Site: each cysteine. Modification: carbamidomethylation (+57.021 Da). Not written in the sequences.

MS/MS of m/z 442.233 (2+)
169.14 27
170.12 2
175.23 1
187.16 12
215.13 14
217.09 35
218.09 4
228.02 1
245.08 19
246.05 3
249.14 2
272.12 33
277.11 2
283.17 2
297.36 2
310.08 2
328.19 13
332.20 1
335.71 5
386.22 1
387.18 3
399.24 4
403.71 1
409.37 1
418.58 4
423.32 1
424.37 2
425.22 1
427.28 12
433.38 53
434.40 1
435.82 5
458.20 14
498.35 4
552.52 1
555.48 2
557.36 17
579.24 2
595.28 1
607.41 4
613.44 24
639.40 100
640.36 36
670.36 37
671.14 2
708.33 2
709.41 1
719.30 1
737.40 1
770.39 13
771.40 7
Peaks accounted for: 639.40 -> y5, 770.39 -> y6, 245.08 -> b2, 217.09 -> a2, 433.38 -> precursor-H2O²⁺, 640.36 -> y5 isotope, 771.40 -> y6 isotope
Call: LMSELYK
Reliability: firm
Molecular formula: C40H66N8O12S | Calculated monoisotopic mass: 882.4521 Da | Backbone bonds with an ion: 2 of 6 | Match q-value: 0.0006 | From protein: MI domain-containing protein (CHLRE_12g529950v5, A0A2K3D4R1) | Taxon: Chlamydomonas reinhardtii | Order not shown by the fragments: S3-K7

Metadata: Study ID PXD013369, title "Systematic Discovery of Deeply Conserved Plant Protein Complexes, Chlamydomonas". The sample is from Chlamydomonas reinhardtii. Experimental condition: run type: fraction series; strain: UTEX 2337 (cell wall-less); material: whole cells; extract: nuclear extract (CelLytic PN kit); method: size exclusion fractionation (BioSep-SEC-s4000), Orbitrap Fusion; fraction: 27. Protease for the digest: trypsin. MS2 resolution: low (0.5 m/z tolerance).